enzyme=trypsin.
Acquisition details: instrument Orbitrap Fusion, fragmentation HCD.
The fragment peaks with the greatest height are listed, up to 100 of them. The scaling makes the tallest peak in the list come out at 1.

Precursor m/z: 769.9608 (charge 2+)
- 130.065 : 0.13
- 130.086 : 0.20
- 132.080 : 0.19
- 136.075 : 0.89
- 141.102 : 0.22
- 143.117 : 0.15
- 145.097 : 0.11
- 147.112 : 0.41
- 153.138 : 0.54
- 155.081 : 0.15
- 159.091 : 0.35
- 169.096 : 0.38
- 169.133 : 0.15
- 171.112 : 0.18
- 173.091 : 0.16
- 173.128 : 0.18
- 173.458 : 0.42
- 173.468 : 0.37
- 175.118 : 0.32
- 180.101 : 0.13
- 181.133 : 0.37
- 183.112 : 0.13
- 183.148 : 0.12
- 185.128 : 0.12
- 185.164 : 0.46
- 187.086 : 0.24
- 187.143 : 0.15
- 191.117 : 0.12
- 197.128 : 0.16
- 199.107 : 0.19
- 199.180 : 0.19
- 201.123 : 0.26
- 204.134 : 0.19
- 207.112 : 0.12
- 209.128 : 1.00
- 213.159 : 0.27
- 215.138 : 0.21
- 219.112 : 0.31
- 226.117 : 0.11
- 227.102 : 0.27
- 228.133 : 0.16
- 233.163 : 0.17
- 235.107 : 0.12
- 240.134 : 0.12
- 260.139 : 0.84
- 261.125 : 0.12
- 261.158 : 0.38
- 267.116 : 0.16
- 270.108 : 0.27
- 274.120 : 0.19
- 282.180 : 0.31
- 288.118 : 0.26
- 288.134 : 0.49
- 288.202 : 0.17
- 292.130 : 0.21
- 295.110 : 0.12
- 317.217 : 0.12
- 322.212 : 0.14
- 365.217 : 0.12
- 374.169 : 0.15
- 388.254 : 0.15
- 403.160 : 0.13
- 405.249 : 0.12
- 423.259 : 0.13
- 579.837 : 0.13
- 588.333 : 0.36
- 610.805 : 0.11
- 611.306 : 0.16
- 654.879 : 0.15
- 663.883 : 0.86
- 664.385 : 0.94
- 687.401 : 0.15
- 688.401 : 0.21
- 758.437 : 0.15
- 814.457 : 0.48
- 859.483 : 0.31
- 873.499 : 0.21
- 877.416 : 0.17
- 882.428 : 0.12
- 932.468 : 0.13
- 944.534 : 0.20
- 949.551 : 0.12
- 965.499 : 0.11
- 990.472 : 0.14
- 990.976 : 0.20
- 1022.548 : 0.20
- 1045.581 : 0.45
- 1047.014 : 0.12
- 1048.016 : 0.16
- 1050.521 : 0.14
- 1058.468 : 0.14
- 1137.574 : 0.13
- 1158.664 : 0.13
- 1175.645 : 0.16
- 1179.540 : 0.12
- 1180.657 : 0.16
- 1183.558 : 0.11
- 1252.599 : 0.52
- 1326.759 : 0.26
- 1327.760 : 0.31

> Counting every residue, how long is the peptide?
15 residues long.

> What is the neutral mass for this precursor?
1537.907 Da; that is (m/z − 1.00728) times 2.

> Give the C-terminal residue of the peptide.
That is lysine (K).

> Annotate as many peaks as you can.
130.086 is y1-NH3, 147.112 is y1, 185.164 is a2, 204.134 is y2, 213.159 is b2, 317.217 is y3, 579.837 is y11^2, 654.879 is y13-H2O^2, 663.883 is y13^2, 664.385 is y13^2+i, 873.499 is y8, 944.534 is y9, 1045.581 is y10, 1158.664 is y11, 1326.759 is y13, 1327.760 is y13+i

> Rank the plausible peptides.
IVPALTAALKDELGK (0.99)

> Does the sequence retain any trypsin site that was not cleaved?
The enzyme failed to cut after K10, giving a count of 1.